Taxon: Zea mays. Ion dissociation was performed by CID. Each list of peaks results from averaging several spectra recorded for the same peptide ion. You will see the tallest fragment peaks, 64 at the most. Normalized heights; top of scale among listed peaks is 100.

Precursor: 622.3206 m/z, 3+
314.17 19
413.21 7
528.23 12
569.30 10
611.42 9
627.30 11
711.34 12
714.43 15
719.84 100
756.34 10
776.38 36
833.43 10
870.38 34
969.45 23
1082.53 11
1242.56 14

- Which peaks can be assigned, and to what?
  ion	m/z
b3	314.17
y3	413.21
y4	528.23
PVC(+57.02)LV internal	569.30
y5	627.30
y12-NH3++	711.34
y12++	719.84
y6	756.34
y13++	776.38
y7	870.38
y8	969.45
y9	1082.53
y10	1242.56

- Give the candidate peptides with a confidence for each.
  AEILPVC(+57.02)LVNEVDHEK
Chance of being right: 0.99

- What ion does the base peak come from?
  The peak at m/z 719.84 is y12++: the last 12 residues (PVCLVNEVDHEK), charge 2+.

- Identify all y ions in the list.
  y3, y4, y5, y6, y7, y8, y9, y10, y12 and y13.